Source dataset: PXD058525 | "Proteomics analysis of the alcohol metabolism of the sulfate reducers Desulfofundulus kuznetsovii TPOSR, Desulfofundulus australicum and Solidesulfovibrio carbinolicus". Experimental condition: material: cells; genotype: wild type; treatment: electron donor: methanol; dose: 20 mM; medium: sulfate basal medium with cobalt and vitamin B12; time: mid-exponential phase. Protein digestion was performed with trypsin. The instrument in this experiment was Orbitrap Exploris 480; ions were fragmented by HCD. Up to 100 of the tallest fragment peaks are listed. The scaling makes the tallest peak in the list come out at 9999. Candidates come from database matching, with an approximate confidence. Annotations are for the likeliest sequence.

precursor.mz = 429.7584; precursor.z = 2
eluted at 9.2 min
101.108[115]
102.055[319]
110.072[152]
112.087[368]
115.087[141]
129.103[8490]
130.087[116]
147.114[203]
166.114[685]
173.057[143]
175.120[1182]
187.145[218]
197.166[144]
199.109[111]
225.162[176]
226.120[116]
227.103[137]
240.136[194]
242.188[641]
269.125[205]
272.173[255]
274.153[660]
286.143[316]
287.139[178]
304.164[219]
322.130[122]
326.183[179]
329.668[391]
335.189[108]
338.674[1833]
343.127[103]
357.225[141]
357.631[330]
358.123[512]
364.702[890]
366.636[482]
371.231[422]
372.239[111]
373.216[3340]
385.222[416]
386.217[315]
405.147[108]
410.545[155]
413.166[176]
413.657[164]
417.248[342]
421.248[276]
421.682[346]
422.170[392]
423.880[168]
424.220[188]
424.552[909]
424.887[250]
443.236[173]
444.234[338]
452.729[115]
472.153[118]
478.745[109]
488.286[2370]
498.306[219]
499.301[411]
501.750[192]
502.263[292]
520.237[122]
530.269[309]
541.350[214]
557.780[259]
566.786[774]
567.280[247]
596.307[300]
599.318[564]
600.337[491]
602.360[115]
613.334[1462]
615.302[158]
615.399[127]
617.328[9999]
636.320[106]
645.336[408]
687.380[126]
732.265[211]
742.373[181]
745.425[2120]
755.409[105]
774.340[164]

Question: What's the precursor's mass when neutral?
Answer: The calculation (m/z − 1.00728) × 2 returns 857.502 Da.

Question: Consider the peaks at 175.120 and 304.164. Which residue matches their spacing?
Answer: The gap is 129.044, which matches glutamate (E), residue mass 129.043.

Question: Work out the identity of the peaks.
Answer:
* 175.120 = y1
* 304.164 = y2
* 417.248 = y3
* 488.286 = y4
* 617.328 = y5
* 745.425 = y6
* 373.216 = y6(2+)
* 242.188 = b2
* 371.231 = b3
* 287.139 = y2-17
* 599.318 = y5-18
* 364.702 = y6-17(2+)
* 225.162 = b2-17
* 421.248 = parent-17(2+)
* 101.108 = imm. K
* 102.055 = imm. E
* 112.087 = imm. R-17

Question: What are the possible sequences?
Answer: IKEAIER - 0.99
Apparently also in the isolation window: REVLDESERR, 3+, precursor 430.23. Ions: b3 385.222, b4 498.306, b5 613.334, b6 742.373